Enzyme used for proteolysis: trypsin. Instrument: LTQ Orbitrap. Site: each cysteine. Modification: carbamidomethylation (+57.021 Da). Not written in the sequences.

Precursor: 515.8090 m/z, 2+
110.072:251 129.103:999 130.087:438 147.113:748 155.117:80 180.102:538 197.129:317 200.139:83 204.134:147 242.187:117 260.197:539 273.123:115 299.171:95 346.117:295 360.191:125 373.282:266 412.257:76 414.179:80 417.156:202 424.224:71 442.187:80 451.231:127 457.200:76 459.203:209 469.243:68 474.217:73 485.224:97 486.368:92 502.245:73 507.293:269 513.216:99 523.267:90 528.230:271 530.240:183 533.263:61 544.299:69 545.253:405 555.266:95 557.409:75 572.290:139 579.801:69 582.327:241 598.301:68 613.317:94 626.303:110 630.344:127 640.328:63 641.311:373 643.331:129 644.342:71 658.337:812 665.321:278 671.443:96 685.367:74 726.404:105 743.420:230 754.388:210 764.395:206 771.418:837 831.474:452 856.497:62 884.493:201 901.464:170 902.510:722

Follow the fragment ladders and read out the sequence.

Neutral mass 1029.603 Da (precursor m/z 515.8090, 2+).

The y-ion series, read from the C-terminus, with a start of 19.018 (water plus a proton):
y1 147.113: +128.095 = K
y2 260.197: +113.084 = L/I
y3 373.282: +113.085 = L/I
y4 486.368: +113.086 = L/I
y5 557.409: +71.041 = A
y6 671.443: +114.034 = N
y7 831.474: +160.031 = C(+57.02)
y8 902.510: +71.036 = A
Subtract the last y ion from the whole peptide (MH+): 128.10 = K

b series, N-terminal end first, starting from the mass of a proton (1.007):
b2 200.139: +199.132 = a gap that may be A + K (this step gives no order)
b4 474.217: +274.078 = a gap that may be C(+57.02) + N (this step gives no order)
b5 545.253: +71.036 = A
b6 658.337: +113.084 = L/I
b7 771.418: +113.081 = L/I
b8 884.493: +113.075 = L/I
Interval from the last b ion to the full peptide (MH+ less H2O): 128.11 = K

The peptide KACNALLLK is the match, with a theoretical mass of 1029.600 Da. The steps do not tell L from I, so the letters chosen there are not shown by the ladders.

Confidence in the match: 0.99
Peak labels: {"129.103": "y1-H2O", "130.087": "y1-NH3", "147.113": "y1", "200.139": "b2", "242.187": "y2-H2O", "260.197": "y2", "299.171": "NAL internal", "346.117": "ACN internal", "373.282": "y3", "412.257": "NALL internal", "417.156": "ACNA internal", "459.203": "CNAL internal", "474.217": "b4", "486.368": "y4", "507.293": "precursor-NH3^2+", "528.230": "b5-NH3", "545.253": "b5", "557.409": "y5", "630.344": "a6", "640.328": "b6-H2O", "641.311": "b6-NH3", "658.337": "b6", "671.443": "y6", "743.420": "a7", "754.388": "b7-NH3", "771.418": "b7", "831.474": "y7", "884.493": "b8", "902.510": "y8"}